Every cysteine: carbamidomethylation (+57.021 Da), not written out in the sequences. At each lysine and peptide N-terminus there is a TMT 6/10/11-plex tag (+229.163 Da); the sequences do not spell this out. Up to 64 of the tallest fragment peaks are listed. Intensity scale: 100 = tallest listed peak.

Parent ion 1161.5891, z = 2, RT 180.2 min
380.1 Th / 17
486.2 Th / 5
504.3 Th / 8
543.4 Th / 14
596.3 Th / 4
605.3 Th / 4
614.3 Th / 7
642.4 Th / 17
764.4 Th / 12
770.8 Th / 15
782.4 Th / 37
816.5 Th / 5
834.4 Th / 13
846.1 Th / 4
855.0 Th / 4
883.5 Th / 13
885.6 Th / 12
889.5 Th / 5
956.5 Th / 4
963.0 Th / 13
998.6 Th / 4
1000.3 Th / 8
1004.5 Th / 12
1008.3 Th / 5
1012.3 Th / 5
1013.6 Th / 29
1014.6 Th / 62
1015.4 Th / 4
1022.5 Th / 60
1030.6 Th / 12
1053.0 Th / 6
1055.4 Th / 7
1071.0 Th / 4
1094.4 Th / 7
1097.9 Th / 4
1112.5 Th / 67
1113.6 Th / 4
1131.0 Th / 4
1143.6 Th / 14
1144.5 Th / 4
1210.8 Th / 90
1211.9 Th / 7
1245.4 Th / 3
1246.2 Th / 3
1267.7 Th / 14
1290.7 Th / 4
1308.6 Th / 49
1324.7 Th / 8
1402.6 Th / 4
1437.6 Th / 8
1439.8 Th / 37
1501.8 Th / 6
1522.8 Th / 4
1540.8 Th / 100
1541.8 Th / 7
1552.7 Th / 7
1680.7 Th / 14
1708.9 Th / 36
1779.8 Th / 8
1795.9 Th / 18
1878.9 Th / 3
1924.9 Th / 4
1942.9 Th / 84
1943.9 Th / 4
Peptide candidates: {"TLVVQDEPVGGDTPASFTPY": "99%"}
Formula: C102[13C]4H161N22[15N]O35; Calculated monoisotopic mass: 2321.1630 Da; Precursor error: +0.3 ppm; Explained intensity: 74%; Specificity: one end was not made by the enzyme
Identified fragments: 380.1: y_3 | 543.4: b_3 | 596.3: y_5-H2O | 614.3: y_5 | 642.4: b_4 | 764.4: y_7-H2O | 782.4: y_7 | 883.5: y_8 | 885.6: b_6 | 998.6: y_9 | 1014.6: b_7 | 1055.4: y_10 | 1112.5: y_11 | 1113.6: y_11 iso1 | 1210.8: b_9 | 1211.9: b_9 iso1 | 1267.7: b_10 | 1290.7: y_13-H2O | 1308.6: y_13 | 1324.7: b_11 | 1437.6: y_14 | 1439.8: b_12 | 1522.8: b_13-H2O | 1540.8: b_13 | 1541.8: b_13 iso1 | 1552.7: y_15 | 1680.7: y_16 | 1708.9: b_15 | 1779.8: y_17 | 1795.9: b_16 | 1878.9: y_18 | 1924.9: b_17-H2O | 1942.9: b_17 | 1943.9: b_17 iso1

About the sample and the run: Sample from Homo sapiens. Experimental condition: run type: fraction series; strain: Jurkat; material: cells; health: T-cell acute lymphoblastic leukemia cell line; time: 4 hours; tmt channels: vehicle (DMSO) x3, ALV1 1 µM, ALV2 1 µM; fraction: 7. Digestion was done with trypsin. Note that the data were acquired on Orbitrap Fusion Lumos with CID fragmentation. Low-resolution MS/MS; allow 0.5 m/z on fragment masses.